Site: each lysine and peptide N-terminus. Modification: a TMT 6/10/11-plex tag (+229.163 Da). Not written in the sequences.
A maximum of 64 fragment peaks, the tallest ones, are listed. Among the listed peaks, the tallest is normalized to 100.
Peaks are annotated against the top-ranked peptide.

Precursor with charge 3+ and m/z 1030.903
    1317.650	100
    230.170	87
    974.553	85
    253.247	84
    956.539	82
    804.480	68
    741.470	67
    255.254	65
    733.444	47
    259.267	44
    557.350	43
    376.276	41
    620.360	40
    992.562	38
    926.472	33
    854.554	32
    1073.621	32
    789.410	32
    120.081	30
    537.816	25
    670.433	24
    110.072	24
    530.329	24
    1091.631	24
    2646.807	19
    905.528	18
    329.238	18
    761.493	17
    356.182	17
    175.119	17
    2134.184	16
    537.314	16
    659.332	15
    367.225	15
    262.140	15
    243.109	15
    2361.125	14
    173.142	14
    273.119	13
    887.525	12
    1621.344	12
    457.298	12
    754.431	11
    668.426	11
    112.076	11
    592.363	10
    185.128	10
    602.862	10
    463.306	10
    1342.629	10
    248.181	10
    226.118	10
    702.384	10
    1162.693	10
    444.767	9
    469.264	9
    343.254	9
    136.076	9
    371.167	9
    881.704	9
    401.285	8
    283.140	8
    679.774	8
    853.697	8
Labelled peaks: 175.119: y1, 401.285: y3, 530.329: y4, 702.384: y6, 789.410: y7, 926.472: y8, 1317.650: y11, 659.332: y11²⁺, 343.254: b1, 457.298: b2, 620.360: b3, 733.444: b4, 804.480: b5, 905.528: b6, 992.562: b7, 1091.631: b8, 887.525: b6-H2O, 974.553: b7-H2O, 1073.621: b8-H2O, 592.363: a3, 185.128: int LA, 273.119: int SQG, 110.072: imm. H, 120.081: imm. F, 136.076: imm. Y, 230.170: cleaved tag
Top hit: INYLATSVIALSQGIPFFHSGDEILR (almost certain, 99%)
Modifications: only the fixed ones
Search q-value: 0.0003
Protein: Pullulanase 1 (KIW84_064685, A0A9D4WD95)
Species: Pisum sativum
Observed mass: 3089.687 Da

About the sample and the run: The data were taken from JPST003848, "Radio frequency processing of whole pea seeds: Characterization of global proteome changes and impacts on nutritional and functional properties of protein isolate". Material from Lathyrus oleraceus subsp. oleraceus was analysed. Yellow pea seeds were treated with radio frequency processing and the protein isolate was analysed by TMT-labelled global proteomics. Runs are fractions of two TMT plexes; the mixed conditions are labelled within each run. Sample conditions: material: seed protein isolate. For digestion, trypsin was used. Instrument used: Q Exactive.